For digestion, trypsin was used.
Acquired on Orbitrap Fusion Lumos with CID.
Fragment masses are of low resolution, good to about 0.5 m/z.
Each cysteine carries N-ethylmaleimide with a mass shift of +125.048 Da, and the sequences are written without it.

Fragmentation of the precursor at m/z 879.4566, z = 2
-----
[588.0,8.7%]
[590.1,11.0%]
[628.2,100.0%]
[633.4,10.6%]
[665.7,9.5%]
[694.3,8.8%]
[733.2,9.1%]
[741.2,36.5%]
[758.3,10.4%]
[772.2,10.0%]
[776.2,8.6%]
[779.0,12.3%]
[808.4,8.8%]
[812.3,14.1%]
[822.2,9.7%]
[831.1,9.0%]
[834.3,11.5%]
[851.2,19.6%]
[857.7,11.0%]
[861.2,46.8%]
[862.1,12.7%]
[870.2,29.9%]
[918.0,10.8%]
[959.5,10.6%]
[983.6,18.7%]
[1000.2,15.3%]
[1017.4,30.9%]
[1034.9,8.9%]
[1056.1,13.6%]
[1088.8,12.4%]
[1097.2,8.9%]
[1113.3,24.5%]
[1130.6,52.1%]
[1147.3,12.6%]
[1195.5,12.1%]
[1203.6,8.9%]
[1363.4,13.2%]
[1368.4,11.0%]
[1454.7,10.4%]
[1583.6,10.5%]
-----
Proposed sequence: AALEFENLELPNIER, confident, 99%
Molecular formula: C78H124N20O26 | Monoisotopic mass: 1756.8996 Da | Share of listed intensity explained: 46% | Bonds covered: 6 of 14
Annotation: 628.2 y5 | 741.2 y6 | 758.3 b7-NH3 | 808.4 y13++ | 983.6 y8 | 1000.2 b9-NH3 | 1017.4 b9 | 1113.3 b10-NH3 | 1130.6 b10 | 1454.7 b13 | 1583.6 b14